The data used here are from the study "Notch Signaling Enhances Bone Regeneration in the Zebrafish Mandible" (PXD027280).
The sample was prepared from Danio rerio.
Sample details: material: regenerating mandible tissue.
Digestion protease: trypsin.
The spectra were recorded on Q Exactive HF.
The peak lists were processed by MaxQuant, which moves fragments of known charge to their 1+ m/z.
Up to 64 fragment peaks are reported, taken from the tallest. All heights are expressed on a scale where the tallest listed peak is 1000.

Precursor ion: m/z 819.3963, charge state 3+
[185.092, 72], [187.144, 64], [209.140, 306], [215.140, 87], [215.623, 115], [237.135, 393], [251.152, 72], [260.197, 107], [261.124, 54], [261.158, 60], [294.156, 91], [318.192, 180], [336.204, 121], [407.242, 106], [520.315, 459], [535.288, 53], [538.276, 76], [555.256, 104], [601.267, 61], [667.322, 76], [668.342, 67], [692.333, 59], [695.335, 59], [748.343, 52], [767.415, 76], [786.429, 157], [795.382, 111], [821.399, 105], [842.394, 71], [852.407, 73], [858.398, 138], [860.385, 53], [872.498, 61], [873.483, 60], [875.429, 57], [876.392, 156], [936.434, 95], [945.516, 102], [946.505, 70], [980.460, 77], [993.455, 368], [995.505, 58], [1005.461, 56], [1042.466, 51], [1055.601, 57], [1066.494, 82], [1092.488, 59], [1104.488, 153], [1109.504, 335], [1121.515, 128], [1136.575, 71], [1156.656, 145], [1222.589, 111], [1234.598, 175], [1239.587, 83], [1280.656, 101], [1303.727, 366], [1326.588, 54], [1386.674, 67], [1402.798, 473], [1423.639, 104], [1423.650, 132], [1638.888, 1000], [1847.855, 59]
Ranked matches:
1) [Carbamyl]-HIIMEQGQEILQGDEGDPYLK | 0.60
2) another sequence or form | 0.40
Neutral mass: 2455.167 Da
Interpreted peaks:
260.197: y2
294.156: b2
407.242: b3
520.315: y4
538.276: b4
555.256: b9^2
667.322: b5
668.342: b11^2
795.382: b6
821.399: y7
852.407: b7
936.434: y8
980.460: b8
993.455: y9
1092.488: b9-NH3
1104.488: y10-NH3
1109.504: b9
1121.515: y10
1222.589: b10
1234.598: y11